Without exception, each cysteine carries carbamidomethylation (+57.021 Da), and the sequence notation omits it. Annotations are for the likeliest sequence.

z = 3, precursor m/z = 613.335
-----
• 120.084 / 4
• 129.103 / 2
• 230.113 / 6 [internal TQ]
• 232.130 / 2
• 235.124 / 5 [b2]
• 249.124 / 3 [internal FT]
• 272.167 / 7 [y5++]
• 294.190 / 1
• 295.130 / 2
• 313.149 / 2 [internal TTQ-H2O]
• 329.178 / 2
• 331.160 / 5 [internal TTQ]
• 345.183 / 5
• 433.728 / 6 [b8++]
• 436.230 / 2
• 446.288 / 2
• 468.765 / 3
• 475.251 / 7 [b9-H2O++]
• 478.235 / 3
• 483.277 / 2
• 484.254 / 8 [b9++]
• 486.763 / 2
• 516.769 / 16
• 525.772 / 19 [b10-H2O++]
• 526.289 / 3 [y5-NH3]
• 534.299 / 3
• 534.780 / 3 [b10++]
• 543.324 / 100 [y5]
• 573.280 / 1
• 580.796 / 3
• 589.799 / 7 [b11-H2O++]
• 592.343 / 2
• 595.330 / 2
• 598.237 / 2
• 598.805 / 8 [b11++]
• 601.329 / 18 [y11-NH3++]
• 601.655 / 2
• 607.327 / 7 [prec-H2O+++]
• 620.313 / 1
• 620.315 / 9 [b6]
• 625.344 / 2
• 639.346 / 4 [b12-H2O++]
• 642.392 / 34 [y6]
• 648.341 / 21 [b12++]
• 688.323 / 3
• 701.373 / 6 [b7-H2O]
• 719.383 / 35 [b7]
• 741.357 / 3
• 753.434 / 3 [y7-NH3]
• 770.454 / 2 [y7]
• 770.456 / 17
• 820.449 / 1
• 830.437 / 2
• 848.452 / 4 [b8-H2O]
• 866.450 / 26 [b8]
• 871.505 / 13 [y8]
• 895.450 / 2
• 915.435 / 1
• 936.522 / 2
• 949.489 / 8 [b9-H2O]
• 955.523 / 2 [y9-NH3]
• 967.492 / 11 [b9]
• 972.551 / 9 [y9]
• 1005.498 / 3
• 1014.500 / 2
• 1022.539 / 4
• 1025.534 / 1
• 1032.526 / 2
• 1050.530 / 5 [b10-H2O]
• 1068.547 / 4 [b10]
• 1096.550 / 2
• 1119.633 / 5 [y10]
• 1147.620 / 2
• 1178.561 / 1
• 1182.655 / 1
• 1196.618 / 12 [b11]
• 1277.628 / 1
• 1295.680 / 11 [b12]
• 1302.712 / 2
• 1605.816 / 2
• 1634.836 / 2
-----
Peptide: HPQGTVVFTTQVPTLGR, 99%
Mods: none
Molecular formula: C82H132N24O24
Calculated monoisotopic mass: 1836.9846 Da
Source protein: Laminin subunit alpha-5 (Lama5, Q61001)
Protein's organism: Mus musculus
Measured neutral mass: 1836.983 Da
Order taken from the database: H1-P2, Q3-V6, P13-R17

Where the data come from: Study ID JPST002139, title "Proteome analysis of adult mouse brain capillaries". Species sampled: Mus musculus. Conditions of this sample: time: adult. Cleavage enzyme: trypsin. The data come from TripleTOF 5600.